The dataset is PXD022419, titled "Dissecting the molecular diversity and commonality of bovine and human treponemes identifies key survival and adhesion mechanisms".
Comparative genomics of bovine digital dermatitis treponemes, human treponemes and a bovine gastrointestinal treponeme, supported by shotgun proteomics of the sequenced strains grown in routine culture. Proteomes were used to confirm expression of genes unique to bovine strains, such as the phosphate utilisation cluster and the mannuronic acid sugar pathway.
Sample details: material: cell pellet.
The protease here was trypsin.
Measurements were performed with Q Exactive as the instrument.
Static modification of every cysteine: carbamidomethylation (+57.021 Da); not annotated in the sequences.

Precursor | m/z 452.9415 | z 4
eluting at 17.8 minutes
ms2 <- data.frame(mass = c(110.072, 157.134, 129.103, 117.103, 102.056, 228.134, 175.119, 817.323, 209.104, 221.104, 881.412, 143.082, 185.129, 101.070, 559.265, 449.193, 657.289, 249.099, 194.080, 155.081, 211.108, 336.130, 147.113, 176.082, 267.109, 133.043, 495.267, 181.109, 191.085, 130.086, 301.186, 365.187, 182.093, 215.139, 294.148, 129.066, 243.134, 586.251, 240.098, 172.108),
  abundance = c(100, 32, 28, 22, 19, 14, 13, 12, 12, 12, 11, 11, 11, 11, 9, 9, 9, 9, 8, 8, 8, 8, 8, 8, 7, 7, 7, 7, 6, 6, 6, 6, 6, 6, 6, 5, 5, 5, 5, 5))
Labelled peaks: y1 at 175.119, y3 at 449.193, y4 at 586.251, y5 at 657.289, y6 at 817.323, b2 at 267.109, b2-H2O at 249.099, b3-H2O at 336.130, a1 at 102.056, imm Q at 101.070, imm H at 110.072, imm C(cam) at 133.043
Leading candidate: EHSMEQLHCAHCNR, 0.90
PTMs: only the fixed ones
Calculated mass: 1807.7301 Da
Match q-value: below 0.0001
Protein match: Methionine--tRNA ligase (metG, A0AA87NRE7)
Neutral mass: 1807.737 Da
Residues whose order the peaks leave open: E1-H2, S3-H8, C12-N13